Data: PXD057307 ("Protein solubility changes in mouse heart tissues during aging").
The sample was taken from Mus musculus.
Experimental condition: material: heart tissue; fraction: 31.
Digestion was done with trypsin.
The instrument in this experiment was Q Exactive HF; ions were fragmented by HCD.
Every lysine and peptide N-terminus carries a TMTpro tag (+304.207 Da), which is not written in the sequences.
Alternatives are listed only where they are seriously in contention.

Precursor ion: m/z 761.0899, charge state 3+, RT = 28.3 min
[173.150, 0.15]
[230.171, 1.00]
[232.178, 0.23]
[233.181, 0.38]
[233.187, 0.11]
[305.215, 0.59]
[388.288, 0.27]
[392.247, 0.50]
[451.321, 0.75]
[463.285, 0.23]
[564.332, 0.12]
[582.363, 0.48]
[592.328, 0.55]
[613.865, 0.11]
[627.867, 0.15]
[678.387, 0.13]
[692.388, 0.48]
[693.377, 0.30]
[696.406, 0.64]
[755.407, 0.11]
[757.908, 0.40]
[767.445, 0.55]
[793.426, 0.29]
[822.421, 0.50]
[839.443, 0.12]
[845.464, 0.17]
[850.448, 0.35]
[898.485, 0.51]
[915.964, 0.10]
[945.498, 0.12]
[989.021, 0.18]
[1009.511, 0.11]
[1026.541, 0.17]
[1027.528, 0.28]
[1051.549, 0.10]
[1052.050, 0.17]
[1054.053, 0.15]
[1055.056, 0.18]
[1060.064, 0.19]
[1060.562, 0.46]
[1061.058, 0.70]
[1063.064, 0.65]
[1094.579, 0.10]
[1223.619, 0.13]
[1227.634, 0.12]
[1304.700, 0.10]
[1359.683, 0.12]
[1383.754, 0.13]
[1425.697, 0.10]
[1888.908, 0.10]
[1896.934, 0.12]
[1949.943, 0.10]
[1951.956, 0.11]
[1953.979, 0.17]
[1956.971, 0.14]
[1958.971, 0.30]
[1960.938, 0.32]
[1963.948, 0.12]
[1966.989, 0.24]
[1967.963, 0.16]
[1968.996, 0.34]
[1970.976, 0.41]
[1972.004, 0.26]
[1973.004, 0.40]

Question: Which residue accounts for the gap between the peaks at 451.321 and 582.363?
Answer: The difference is 131.042, which corresponds to methionine (M), residue mass 131.040.

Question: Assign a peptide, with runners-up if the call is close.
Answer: SAETEKEMANMK, 0.99

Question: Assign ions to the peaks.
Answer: whole tag at 305.215, b1 at 392.247, y1 at 451.321, b2 at 463.285, a3 at 564.332, y2 at 582.363, b3 at 592.328, b6++ at 627.867, b7++ at 692.388, b4 at 693.377, y3 at 696.406, precursor-NH3+++ at 755.407, b8++ at 757.908, y4 at 767.445, b9++ at 793.426, b5 at 822.421, y9++ at 845.464, b10++ at 850.448, y5 at 898.485, b11++ at 915.964, y11++ at 945.498, y6-H2O at 1009.511, y6 at 1027.528

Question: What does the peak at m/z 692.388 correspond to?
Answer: Peak m/z 692.388 -> b7++: the first 7 residues (SAETEKE), charge 2+.